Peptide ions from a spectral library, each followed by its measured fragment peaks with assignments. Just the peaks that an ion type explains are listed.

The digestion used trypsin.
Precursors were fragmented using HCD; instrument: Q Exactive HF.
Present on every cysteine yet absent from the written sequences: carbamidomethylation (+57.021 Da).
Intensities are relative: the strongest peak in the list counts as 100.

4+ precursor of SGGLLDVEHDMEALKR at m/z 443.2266
102.055 7 immonium E
110.071 49 immonium H
115.050 3 int. GG
117.065 65 a2
127.050 2 b2-H2O
143.117 82 int. GL-CO
145.060 56 b2
171.112 11 int. GL
175.118 43 y1
184.071 8 b3-H2O
187.107 33 int. DV-CO
199.179 25 int. LL-CO
200.139 6 y3-NH3(2+)
201.122 15 int. LD-CO
202.081 28 b3
208.652 3 y3(2+)
215.101 10 int. DV
227.174 6 int. LL
228.133 16 int. GGL
229.117 22 int. LD
239.113 3 int. EH-CO
244.170 9 y4(2+)
249.097 10 int. EH-H2O
253.092 16 int. HD
267.107 13 int. EH
286.186 2 y2-NH3
287.169 10 a4
303.212 18 y2
313.222 3 int. ALK
315.164 5 b4
328.184 6 int. LDV
333.837 7 y8(3+)
342.201 3 int. LLD
344.143 3 int. DVE
364.123 8 int. EHD-H2O
366.175 4 int. VEH
374.211 3 y6(2+)
382.133 7 int. EHD
384.132 2 int. HDM
409.874 6 y10(3+)
416.295 15 y3
431.724 5 y7(2+)
448.216 7 y11(3+)
457.226 2 int. LDVE
481.201 10 int. DVEH
485.911 9 y12(3+)
487.333 28 y4
491.247 6 y8-H2O(2+)
500.253 77 y8(2+)
513.172 5 int. EHDM
555.768 27 y9-H2O(2+)
564.774 35 y9(2+)
614.308 39 y10(2+)
616.374 24 y5
662.817 7 y11-H2O(2+)
663.314 7 y11-NH3(2+)
671.821 100 y11(2+)
719.358 4 y12-H2O(2+)
719.859 6 y12-H2O(2+)+i
728.362 71 y12(2+)
747.414 41 y6
784.903 2 y13(2+)
785.405 3 y13(2+)+i
844.429 3 y7-H2O
845.414 4 y7-NH3
862.440 72 y7
999.499 35 y8
1110.529 3 y9-H2O
1128.541 14 y9
Match confidence: firm

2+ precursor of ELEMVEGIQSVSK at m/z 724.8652
101.071 15 immonium Q
102.055 17 a1
104.053 8 immonium M
129.102 30 y1-H2O
130.086 19 y1-NH3
143.117 14 int. GI-CO
147.112 23 y1
171.112 8 int. GI
201.122 8 int. VE-CO
203.120 10 int. MV-CO
215.138 100 a2
225.122 33 b2-H2O
229.117 6 int. VE
231.115 9 int. MV
233.094 10 int. EM-CO
234.144 20 y2
242.149 8 int. IQ
243.133 31 b2
261.089 21 int. EM
299.170 11 int. GIQ
342.144 5 int. EMV-H2O
354.164 57 b3-H2O
360.158 6 int. EMV
372.174 46 b3
420.243 25 y4
428.214 4 int. EGIQ
485.202 11 b4-H2O
503.216 8 b4
530.291 5 y5-H2O
531.274 7 y5-NH3
548.301 17 y5
661.384 7 y6
718.406 49 y7
829.440 14 y8-H2O
847.448 81 y8
946.515 43 y9
1077.552 40 y10
1206.597 21 y11
Match confidence: firm

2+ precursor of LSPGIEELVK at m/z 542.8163
129.102 28 y1-H2O
130.086 20 y1-NH3
147.112 35 y1
173.128 28 a2
201.123 16 b2
246.181 6 y2
268.164 6 int. PGI
359.264 5 y3
397.207 12 int. PGIE
429.195 3 int. GIEE
442.756 100 y8(2+)
488.306 6 y4
526.250 9 int. PGIEE
617.345 8 y5
639.332 15 int. PGIEEL
730.432 10 y6
787.453 53 y7
884.506 28 y8
Match confidence: firm

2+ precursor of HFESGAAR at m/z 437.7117
110.072 100 immonium H
112.087 1 immonium R-NH3
120.081 4 immonium F
158.092 4 y1-NH3
175.119 13 y1
216.098 1 int. SGA
229.129 3 y2-NH3
249.123 2 int. FE-CO
257.139 29 a2
277.118 1 int. FE
285.134 21 b2
287.135 1 y6-NH3(2+)
300.166 1 y3-NH3
374.214 3 y4
396.166 6 b3-H2O
428.706 2 parent-H2O(2+)
444.218 1 y5-NH3
461.246 18 y5
572.278 5 y6-H2O
573.262 7 y6-NH3
590.289 41 y6
629.268 2 b6
719.347 1 y7-H2O
720.335 1 y7-NH3
737.357 58 y7
Match confidence: firm